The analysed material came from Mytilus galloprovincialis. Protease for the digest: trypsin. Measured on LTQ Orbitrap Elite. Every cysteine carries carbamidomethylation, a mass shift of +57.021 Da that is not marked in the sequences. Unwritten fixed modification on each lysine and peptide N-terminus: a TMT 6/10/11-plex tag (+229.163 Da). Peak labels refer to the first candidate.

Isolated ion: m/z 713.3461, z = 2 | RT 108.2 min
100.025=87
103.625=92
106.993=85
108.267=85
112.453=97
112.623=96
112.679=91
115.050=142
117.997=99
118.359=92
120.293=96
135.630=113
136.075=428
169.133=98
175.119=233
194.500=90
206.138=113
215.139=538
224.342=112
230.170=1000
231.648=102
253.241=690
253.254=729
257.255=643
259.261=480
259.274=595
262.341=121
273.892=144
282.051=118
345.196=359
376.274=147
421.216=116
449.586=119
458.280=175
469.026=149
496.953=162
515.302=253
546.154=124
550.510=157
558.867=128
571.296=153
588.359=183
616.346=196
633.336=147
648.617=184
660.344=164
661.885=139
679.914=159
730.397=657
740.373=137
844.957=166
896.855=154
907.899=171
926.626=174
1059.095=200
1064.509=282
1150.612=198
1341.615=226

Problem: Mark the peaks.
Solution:
230.170 → whole tag
730.397 → b5
215.139 → y2
136.075 → imm. Y
345.196 → b1
1064.509 → b8
515.302 → b3
616.346 → b4
458.280 → b2

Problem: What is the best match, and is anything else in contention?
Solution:
- DLGTNYGNM(+15.99)PV (very high)

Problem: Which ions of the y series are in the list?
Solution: y2.